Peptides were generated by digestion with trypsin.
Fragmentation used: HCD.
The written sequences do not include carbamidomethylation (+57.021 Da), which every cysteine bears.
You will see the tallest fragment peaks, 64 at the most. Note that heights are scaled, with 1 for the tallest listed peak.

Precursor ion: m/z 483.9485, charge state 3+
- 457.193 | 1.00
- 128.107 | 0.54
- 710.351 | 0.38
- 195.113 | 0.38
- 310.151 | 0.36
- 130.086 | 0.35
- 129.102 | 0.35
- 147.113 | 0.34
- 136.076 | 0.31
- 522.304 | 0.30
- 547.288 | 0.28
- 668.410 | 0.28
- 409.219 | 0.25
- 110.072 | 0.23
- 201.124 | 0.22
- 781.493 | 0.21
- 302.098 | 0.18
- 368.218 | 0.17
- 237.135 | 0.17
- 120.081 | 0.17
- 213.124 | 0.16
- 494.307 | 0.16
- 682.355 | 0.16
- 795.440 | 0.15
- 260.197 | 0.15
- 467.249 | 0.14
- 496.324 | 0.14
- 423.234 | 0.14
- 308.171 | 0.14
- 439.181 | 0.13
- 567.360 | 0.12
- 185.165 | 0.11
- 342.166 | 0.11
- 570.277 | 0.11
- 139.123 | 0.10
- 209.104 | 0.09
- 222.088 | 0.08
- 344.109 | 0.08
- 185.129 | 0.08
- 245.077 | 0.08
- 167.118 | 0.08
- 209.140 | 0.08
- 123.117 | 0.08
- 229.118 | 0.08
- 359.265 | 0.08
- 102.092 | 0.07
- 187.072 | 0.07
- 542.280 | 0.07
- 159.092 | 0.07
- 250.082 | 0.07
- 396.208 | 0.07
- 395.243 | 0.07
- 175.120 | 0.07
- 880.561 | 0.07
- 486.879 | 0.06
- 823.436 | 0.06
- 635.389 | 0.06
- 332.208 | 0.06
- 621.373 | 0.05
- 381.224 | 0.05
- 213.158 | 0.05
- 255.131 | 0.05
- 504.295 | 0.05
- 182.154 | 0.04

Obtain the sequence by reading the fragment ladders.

The neutral mass is 1448.824 Da for the 3+ precursor at m/z 483.9485.

y series read C-terminus first; origin at water plus a proton (19.018):
y1 147.113: +128.095 = K
y2 260.197: +113.084 = L/I
y3 359.265: +99.068 = V
y4 496.324: +137.059 = H
y5 567.360: +71.036 = A
y6 668.410: +101.050 = T
y7 781.493: +113.083 = L/I
y8 880.561: +99.068 = V
The last y ion falls 569.27 short of MH+, which corresponds to unidentified residues

b ions, from the N-terminus, starting at a proton (1.007):
b ion 213.124: +212.117 = unidentified residues
b ion 342.166: +129.042 = E
b ion 457.193: +115.027 = D
b ion 570.277: +113.084 = L/I

That gives [gap 212.117]EDLVLTAHVLK; these steps do not settle the rest. Any L could be I.

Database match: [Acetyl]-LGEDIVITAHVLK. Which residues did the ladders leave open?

- [Acetyl]-LG: calculated 212.116, observed 212.117
Calculated mass 1448.824 Da; observed 1448.824 Da.

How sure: 99%
Assignments: y1 +K 147.113, y2 +L 260.197, y3 +V 359.265, y4 +H 496.324, y5 +A 567.360, y6 +T 668.410, y7 +I 781.493, y8 +V 880.561, b2 +[Acetyl]-LG 213.124, b3 +E 342.166, b4 +D 457.193, b5 +I 570.277, y1-H2O 129.102, y1-NH3 130.086, b2-H2O 195.113, b4-H2O 439.181, a1 128.107, a2 185.129, a5 542.280, int IV-CO 185.165, int GE 187.072, int DI-CO 201.124, int AH 209.104, int HV-CO 209.140, int IV 213.158, int DI 229.118, int HV 237.135, int ED 245.077, int GED 302.098, int AHV 308.171, int TAH 310.151, int TAHV 409.219, int ITAH 423.234, imm. H 110.072